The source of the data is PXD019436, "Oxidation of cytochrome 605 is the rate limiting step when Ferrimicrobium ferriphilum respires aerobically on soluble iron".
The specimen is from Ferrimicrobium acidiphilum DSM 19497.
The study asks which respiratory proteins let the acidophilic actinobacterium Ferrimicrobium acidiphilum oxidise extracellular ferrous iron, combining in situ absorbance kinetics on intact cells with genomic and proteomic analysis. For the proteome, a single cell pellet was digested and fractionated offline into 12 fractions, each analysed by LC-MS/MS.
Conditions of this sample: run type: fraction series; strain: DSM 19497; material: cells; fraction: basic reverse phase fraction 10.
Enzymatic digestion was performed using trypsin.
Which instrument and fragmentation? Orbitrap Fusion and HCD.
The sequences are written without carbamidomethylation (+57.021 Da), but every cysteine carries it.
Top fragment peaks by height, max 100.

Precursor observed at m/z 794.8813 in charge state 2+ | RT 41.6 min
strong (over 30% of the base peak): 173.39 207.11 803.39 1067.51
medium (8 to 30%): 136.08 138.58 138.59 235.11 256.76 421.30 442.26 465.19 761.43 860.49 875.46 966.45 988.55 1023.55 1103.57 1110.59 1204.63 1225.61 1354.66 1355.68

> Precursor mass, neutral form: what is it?
1587.748 Da, found by subtracting 1.00728 from the m/z and multiplying the difference by 2.

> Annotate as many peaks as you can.
y6 (761.43), y7 (860.49), y8 (1023.55), y9 (1110.59), y10 (1225.61), y11 (1354.66), b2 (235.11), a2 (207.11), imm(Y) (136.08)

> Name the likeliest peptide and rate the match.
SFEDSYVDWVLTK
Est. probability: 0.99
Likely interfering peptide: LRETIDFIDTITYGDIDEVR, charge 3, m/z 795.40; its peaks: y7 (803.39), b7 (875.46), y8 (966.45), b8 (988.55), y9 (1067.51), b9 (1103.57), b10 (1204.63)